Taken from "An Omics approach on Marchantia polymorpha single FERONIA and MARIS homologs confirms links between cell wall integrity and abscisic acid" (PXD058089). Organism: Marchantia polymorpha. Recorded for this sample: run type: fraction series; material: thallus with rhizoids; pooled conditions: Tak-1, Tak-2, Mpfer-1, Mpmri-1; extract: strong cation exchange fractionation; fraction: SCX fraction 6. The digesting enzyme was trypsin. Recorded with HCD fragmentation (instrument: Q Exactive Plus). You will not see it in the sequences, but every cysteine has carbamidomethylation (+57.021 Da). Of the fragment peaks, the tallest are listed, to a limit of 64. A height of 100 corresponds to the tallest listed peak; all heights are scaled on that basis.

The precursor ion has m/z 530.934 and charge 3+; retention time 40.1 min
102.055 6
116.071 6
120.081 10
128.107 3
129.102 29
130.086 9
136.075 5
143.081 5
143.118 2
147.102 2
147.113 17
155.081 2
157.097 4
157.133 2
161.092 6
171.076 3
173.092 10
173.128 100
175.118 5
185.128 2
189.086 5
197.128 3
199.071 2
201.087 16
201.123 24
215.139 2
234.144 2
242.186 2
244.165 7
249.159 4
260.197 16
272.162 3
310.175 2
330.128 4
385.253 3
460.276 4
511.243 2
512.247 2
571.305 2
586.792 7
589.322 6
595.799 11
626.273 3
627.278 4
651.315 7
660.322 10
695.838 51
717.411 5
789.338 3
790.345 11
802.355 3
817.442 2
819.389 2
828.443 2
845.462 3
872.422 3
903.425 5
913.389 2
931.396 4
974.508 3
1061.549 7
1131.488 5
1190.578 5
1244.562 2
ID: SLAEESEQKEAELK
Reliability: high, 99%
Calculated mass: 1589.7784 Da
Intensity explained: 74%
Cleavages seen: 11 of 13
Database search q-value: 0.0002
From protein: Uncharacterized protein (AXG93_903s1110, A0A176VZB9)
Location: 589-602
Neutral mass: 1589.780 Da
Order not shown by the fragments: S1-L2, A11-E12
Peak identities:
173.13: a2
695.84: y12++
129.10: y1-H2O
201.12: b2
147.11: y1
201.09: AE internal
260.20: y2
595.80: y10++
660.32: y11++
173.09: AE-CO internal
130.09: y1-NH3
586.79: y10-H2O++
651.32: y11-H2O++
1061.55: y9
244.17: a3
102.06: imm. E
589.32: y5
1190.58: y10
717.41: y6
330.13: AEE internal
460.28: y4
974.51: y8
845.46: y7
272.16: b3
157.13: LA-CO internal
185.13: LA internal
242.19: y2-H2O
828.44: y7-NH3
571.31: y5-H2O